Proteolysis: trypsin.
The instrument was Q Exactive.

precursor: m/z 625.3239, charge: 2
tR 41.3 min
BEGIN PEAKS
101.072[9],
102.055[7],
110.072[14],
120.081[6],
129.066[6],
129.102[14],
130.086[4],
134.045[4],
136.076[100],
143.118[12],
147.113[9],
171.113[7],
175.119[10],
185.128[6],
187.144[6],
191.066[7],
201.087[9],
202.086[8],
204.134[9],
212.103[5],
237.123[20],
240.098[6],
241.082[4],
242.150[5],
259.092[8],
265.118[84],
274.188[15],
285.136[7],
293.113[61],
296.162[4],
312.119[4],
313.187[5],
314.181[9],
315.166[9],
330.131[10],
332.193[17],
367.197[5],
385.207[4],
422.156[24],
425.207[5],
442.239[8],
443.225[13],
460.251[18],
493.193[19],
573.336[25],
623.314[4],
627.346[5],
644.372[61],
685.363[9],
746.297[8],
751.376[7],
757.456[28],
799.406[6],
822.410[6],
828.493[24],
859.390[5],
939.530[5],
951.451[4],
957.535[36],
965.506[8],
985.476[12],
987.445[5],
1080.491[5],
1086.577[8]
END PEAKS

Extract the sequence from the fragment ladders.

From precursor m/z 625.3239 and charge 2+, the neutral mass comes to 1248.633 Da.

Reading from the C-terminal end, the y series starts at water plus a proton (19.018):
y1 147.113: +128.095 = K
y2 204.134: +57.021 = G
y3 332.193: +128.059 = Q
y4 460.251: +128.058 = Q
y5 573.336: +113.085 = L/I
y6 644.372: +71.036 = A
y7 757.456: +113.084 = L/I
y8 828.493: +71.037 = A
y9 957.535: +129.042 = E
y10 1086.577: +129.042 = E
MH+ - last y ion: 163.06 = Y

b ladder from the N-terminus, baseline proton = 1.007:
b2 293.113: +292.106 = a gap that may be E + Y (this step gives no order)
b3 422.156: +129.043 = E
b4 493.193: +71.037 = A

YEEAIALQQGK matches; calculated mass 1248.635 Da. The mass differences alone cannot distinguish L from I.

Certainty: 0.99
Peak labels: 147.11 (y1); 204.13 (y2); 332.19 (y3); 460.25 (y4); 573.34 (y5); 644.37 (y6); 757.46 (y7); 828.49 (y8); 957.54 (y9); 1086.58 (y10); 293.11 (b2); 422.16 (b3); 493.19 (b4); 129.10 (y1-H2O); 130.09 (y1-NH3); 314.18 (y3-H2O); 315.17 (y3-NH3); 442.24 (y4-H2O); 443.23 (y4-NH3); 627.35 (y6-NH3); 939.53 (y9-H2O); 265.12 (a2); 185.13 (internal-AI); 201.09 (internal-EA); 241.08 (internal-EE-H2O); 242.15 (internal-LQ); 259.09 (internal-EE); 312.12 (internal-EEA-H2O); 313.19 (internal-ALQ); 330.13 (internal-EEA); 385.21 (internal-EAIA); 101.07 (imm. Q); 102.06 (imm. E); 136.08 (imm. Y)